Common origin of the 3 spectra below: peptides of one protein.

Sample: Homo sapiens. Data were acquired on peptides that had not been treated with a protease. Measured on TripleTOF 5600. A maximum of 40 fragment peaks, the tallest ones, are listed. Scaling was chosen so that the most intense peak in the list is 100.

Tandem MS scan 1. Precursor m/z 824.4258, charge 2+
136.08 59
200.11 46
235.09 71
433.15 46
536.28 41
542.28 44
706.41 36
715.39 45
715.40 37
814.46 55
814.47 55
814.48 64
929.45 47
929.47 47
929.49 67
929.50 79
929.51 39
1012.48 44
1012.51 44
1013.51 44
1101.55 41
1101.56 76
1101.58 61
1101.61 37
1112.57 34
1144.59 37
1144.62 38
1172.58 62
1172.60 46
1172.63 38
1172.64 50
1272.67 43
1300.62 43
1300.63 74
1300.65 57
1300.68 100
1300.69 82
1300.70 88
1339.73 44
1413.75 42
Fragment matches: 235.09 (y2 +SE) | 715.39 (b6) | 814.46 (b7 +V) | 929.49 (b8 +D) | 1101.56 (b10 +TA) | 1172.60 (b11 +A) | 1300.68 (b12 +Q) | 1413.75 (b13 +I) | 1012.51 (b9-H2O) | 1013.51 (b9-NH3) | 542.28 (b10-H2O²⁺) | 1144.62 (a11) | 1272.67 (a12)
Match: LRSWTAVDTAAQISE
How sure: near certain

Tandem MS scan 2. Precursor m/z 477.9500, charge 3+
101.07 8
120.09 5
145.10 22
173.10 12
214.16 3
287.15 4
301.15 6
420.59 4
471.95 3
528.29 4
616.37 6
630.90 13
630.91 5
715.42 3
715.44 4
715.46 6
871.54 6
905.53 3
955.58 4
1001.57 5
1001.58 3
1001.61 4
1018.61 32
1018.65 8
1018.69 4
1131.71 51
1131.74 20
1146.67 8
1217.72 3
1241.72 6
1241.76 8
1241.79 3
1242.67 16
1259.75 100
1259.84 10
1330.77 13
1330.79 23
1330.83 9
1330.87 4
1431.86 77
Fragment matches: 616.37 (y5) | 715.44 (y6 +V) | 871.54 (y7 +R) | 1018.61 (y8 +F) | 1259.75 (y10 +QI) | 1330.79 (y11 +A) | 301.15 (b3 +TAQ) | 1001.58 (y8-NH3) | 471.95 (prec-H2O³⁺)
Match: TAQIFRVNLRTL
How sure: near certain

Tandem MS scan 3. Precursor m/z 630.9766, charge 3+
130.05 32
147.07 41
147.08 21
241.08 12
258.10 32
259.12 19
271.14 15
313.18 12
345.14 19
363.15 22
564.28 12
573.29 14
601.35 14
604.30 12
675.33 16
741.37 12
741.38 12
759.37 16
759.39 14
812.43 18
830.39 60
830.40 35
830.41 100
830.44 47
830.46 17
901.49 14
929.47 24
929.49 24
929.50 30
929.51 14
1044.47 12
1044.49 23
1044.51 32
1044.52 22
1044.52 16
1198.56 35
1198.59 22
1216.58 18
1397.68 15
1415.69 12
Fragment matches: 363.15 (y3 +SEQ) | 604.30 (y5 +QI) | 675.33 (y6 +A) | 759.37 (b6) | 830.41 (b7 +A) | 929.49 (b8 +V) | 1044.52 (b9 +D) | 573.29 (b10²⁺ +T) | 1216.58 (b11 +A) | 1415.69 (b13 +AQ) | 130.05 (y1-NH3) | 258.10 (y2-H2O) | 345.14 (y3-H2O) | 830.39 (y8-NH3) | 1044.49 (y10-NH3) | 741.37 (b6-H2O) | 564.28 (b10-H2O²⁺) | 1198.59 (b11-H2O) | 1397.68 (b13-H2O) | 901.49 (a8) | 313.18 (int. AQI)
Match: DLRSWTAVDTAAQISEQ
How sure: near certain

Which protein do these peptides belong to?
HLA class I histocompatibility antigen, alpha chain E (HLA-E, P13747).

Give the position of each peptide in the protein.
TAQIFRVNLRTL (91-102), DLRSWTAVDTAAQISEQ (150-166), LRSWTAVDTAAQISE (151-165).

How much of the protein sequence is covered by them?
Covered: 29 of 358 residues = 8%.